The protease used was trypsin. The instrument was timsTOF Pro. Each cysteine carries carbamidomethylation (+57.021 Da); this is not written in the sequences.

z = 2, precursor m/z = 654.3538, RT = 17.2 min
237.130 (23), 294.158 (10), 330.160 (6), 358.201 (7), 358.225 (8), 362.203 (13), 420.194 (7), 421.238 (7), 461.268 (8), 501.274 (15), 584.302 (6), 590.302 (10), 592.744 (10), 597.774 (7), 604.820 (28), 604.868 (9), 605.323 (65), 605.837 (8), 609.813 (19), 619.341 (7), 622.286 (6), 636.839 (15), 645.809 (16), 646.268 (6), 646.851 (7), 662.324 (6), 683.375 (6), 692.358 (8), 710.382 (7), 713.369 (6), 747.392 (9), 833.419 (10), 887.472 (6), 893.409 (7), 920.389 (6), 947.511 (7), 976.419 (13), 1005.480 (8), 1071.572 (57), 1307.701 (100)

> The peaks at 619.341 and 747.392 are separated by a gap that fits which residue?
A difference of 128.051 is observed; it matches glutamine (Q), residue mass 128.059.

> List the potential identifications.
  VHGPGLQSGITNK - very high, 99%

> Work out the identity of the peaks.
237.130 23 b2
294.158 10 b3
330.160 6 ?
358.201 7 ?
358.225 8 ?
362.203 13 y3
420.194 7 ?
421.238 7 ?
461.268 8 ?
501.274 15 ?
584.302 6 ?
590.302 10 ?
592.744 10 ?
597.774 7 ?
604.820 28 y12²⁺
604.868 9 ?
605.323 65 ?
605.837 8 ?
609.813 19 ?
619.341 7 y6
622.286 6 ?
636.839 15 ?
645.809 16 ?
646.268 6 ?
646.851 7 ?
662.324 6 ?
683.375 6 ?
692.358 8 ?
710.382 7 ?
713.369 6 ?
747.392 9 y7
833.419 10 b9
887.472 6 ?
893.409 7 ?
920.389 6 ?
947.511 7 ?
976.419 13 ?
1005.480 8 ?
1071.572 57 y11
1307.701 100 p